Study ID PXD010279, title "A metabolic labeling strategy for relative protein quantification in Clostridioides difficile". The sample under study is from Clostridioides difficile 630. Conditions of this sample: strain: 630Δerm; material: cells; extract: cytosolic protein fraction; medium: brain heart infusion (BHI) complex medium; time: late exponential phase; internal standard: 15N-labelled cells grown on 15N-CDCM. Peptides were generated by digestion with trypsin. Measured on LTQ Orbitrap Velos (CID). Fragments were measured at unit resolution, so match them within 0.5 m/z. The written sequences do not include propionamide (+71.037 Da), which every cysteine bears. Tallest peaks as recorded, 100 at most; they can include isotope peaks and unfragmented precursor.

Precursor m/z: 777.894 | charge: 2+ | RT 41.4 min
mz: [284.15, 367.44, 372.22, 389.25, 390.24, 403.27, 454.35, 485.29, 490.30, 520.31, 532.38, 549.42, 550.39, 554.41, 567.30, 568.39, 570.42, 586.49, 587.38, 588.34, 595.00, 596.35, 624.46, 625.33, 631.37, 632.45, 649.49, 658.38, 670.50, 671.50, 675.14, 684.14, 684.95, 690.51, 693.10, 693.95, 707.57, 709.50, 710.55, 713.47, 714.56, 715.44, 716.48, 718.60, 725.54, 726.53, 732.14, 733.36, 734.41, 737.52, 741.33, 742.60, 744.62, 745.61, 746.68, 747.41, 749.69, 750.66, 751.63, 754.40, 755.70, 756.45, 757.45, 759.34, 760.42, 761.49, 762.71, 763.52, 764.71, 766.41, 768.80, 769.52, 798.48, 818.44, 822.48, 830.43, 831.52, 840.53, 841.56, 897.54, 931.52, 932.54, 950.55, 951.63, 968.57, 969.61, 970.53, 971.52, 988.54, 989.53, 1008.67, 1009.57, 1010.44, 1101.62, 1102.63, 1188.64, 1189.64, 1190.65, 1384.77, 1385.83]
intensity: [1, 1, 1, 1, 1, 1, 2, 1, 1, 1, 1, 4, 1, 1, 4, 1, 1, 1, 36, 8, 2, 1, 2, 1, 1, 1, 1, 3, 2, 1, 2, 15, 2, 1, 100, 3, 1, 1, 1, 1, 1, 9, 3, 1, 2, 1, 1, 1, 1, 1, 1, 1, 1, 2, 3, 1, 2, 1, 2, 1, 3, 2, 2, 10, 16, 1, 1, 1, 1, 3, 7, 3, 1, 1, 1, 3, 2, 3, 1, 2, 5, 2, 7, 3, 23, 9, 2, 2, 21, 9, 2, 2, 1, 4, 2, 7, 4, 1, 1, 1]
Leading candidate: GIPVSIGTDGAPSNNR
Chance of being right: 99%
Modifications: none; Formula: C64H107N21O24; Share of listed intensity explained: 71%; Bonds covered: 9 of 15; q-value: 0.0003; Source protein: Amidohydrolase (CD630_27050, Q183D9); Residues: 301-316; Protein's organism: Clostridioides difficile; Observed mass: 1553.773 Da
Annotated peaks: b_6-H2O (549.42) | b_6-H2O iso1 (550.39) | b_6 (567.30) | b_6 iso1 (568.39) | y_5 (587.38) | y_5 iso1 (588.34) | y_6 (658.38) | y_14-H2O²⁺ (684.14) | y_14²⁺ (693.10) | y_7 (715.44) | y_7 iso1 (716.48) | y_8 (830.43) | y_8 iso1 (831.52) | b_9 (840.53) | b_9 iso1 (841.56) | y_9 (931.52) | y_9 iso1 (932.54) | b_11-H2O (950.55) | b_11-H2O iso1 (951.63) | b_11 (968.57) | b_11 iso1 (969.61) | y_10 (988.54) | y_10 iso1 (989.53) | y_11 (1101.62) | y_11 iso1 (1102.63) | y_12 (1188.64) | y_12 iso1 (1189.64)